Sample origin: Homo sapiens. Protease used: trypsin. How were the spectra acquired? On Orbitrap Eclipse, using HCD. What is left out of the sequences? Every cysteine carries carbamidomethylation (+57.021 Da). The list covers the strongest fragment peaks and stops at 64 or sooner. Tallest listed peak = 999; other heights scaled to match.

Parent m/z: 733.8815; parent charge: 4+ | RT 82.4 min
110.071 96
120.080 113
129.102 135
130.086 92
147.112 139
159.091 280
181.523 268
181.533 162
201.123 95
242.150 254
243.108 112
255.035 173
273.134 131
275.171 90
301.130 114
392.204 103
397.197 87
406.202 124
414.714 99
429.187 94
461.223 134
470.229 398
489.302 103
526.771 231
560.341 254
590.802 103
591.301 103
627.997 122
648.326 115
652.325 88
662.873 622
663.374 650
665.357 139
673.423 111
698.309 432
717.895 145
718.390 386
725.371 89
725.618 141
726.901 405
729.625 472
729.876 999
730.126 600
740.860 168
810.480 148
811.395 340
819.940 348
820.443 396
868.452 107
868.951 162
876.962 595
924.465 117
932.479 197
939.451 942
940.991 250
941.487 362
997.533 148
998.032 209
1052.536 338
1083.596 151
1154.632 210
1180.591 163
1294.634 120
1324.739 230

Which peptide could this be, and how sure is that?
GTSHSLDLQLQNWQGLACLHIATLQK (99%)

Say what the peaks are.
110.071 imm H | 129.102 y1-18 | 130.086 y1-17 | 147.112 y1 | 159.091 imm W | 201.123 internal SL | 242.150 internal LQ | 243.108 internal QN | 273.134 internal NW-28 | 275.171 y2 | 301.130 internal NW | 397.197 b8-18^2 | 406.202 b8^2 | 429.187 internal QNW | 461.223 b9-18^2 | 470.229 b9^2 | 489.302 y4 | 526.771 b10^2 | 560.341 y5 | 590.802 b11^2 | 591.301 b11^2 isotope | 662.873 y12^2 | 663.374 y12^2 isotope | 665.357 y17^3 | 673.423 y6 | 698.309 b7 | 717.895 y13-18^2 | 718.390 y13-17^2 | 726.901 y13^2 | 729.625 precursor-17^4 | 729.876 precursor-17^4 isotope | 730.126 precursor-17^4 2nd isotope | 740.860 b13^2 | 810.480 y7 | 811.395 b8 | 819.940 y14^2 | 820.443 y14^2 isotope | 868.452 y15-17^2 | 868.951 y15-17^2 isotope | 876.962 y15^2 | 932.479 y16-17^2 | 939.451 b9 | 940.991 y16^2 | 941.487 y16^2 isotope | 997.533 y17^2 | 998.032 y17^2 isotope | 1052.536 b10 | 1083.596 y9 | 1154.632 y10 | 1180.591 b11 | 1294.634 b12 | 1324.739 y12

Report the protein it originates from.
NF-kappa-B inhibitor epsilon (NFKBIE, O00221), residues 356 to 381.

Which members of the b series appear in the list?
b7, b8, b9, b10, b11, b12 and b13.

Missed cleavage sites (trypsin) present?
The peptide contains none.

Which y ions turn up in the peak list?
y1, y2, y4, y5, y6, y7, y9, y10, y12, y13, y14, y15, y16 and y17.